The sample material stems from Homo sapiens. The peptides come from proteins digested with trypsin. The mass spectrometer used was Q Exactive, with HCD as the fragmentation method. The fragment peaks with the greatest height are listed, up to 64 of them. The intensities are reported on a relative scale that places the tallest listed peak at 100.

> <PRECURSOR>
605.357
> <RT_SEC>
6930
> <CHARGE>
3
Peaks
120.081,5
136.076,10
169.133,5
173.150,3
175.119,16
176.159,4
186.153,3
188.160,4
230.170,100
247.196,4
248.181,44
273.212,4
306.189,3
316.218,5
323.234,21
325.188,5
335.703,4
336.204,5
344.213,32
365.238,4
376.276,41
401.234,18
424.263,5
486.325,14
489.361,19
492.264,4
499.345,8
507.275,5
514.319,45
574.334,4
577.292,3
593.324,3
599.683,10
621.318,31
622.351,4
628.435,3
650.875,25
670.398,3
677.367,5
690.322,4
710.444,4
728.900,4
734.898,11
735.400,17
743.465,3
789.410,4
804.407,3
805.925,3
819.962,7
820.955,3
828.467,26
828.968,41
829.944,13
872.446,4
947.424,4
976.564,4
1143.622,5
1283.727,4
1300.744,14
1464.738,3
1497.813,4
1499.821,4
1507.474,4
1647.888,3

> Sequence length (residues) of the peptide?
Its length is 12 residues.

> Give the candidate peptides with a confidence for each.
#1 [+229.1629]-NGLPVQESDRLK[+229.1629] | confident, 99%

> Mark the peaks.
- 230.170: intact tag
- 514.319: b3
- 376.276: y1
- 344.213: b1
- 650.875: y9^2+
- 323.234: y3^2+
- 489.361: y2
- 401.234: b2
- 1300.744: y9
- 486.325: a3
- 599.683: precursor-17^3+
- 424.263: y5^2+
- 316.218: a1
- 325.188: internal PVQ
- 710.444: b5
- 1283.727: y9-17
- 976.564: y6
- 628.435: y3-17
- 743.465: y4-17

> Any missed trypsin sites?
Uncut after R10; total 1.

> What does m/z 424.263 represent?
Peak at m/z 424.263, assigned y5^2+: the last 5 residues (SDRLK), charge 2+.